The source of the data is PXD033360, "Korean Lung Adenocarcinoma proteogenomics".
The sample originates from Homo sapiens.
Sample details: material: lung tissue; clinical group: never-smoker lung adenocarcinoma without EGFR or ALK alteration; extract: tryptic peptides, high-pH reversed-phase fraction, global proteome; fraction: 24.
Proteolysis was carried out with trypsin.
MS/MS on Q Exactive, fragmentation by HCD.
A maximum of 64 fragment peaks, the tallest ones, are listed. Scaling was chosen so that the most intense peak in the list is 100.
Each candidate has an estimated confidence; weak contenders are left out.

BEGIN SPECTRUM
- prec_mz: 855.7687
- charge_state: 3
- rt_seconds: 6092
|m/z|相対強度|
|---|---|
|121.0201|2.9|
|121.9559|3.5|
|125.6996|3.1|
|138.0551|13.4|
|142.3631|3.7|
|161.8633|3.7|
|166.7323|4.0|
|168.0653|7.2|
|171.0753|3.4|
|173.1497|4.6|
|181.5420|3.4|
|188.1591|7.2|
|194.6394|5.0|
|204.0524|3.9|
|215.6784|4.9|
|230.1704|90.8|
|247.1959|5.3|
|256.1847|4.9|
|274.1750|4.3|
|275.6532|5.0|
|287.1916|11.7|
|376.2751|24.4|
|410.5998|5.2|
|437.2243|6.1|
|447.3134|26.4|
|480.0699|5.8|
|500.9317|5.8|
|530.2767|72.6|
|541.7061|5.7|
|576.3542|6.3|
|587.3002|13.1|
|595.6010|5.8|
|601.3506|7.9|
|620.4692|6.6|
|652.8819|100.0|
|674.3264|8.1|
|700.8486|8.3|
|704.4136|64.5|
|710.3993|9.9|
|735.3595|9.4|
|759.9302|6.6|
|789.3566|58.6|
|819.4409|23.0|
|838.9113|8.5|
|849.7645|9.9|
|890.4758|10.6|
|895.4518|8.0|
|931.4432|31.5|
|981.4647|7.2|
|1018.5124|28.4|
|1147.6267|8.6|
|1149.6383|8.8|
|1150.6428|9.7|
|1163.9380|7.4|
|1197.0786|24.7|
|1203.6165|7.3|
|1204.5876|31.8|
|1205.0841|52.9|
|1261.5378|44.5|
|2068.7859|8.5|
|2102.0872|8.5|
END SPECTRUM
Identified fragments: y1 at 376.2751; y2 at 447.3134; y3 at 576.3542; y5 at 704.4136; y6 at 819.4409; y7 at 890.4758; y9 2+ at 652.8819; y10 2+ at 710.3993; y11 2+ at 759.9302; y16 2+ at 1018.5124; b1 at 287.1916; b4 at 530.2767; b5 at 587.3002; b6 at 674.3264; b7 at 789.3566; b11 at 1261.5378; b15 2+ at 931.4432; y7-NH3 2+ at 437.2243; prec-H2O 3+ at 849.7645; DGK[TMT6plex]A internal at 601.3506; whole tag at 230.1704
Interpretation: [TMT6plex]-GAGDGSDEEVDGK[TMT6plex]ADGAEAK[TMT6plex] (prob. 99%)
Modified residues: a TMT 6/10/11-plex tag on the N-terminus, a TMT 6/10/11-plex tag on K13 and a TMT 6/10/11-plex tag on K20
Chemical formula: C97[13C]12H176N25[15N]3O42
Monoisotopic mass: 2564.2811 Da
Error: +1.3 ppm
Explained intensity: 66%
Taxon: Homo sapiens
Observed mass: 2564.284 Da
Order not fixed by the main ion series: A2-D4, G12-K13, G16-A17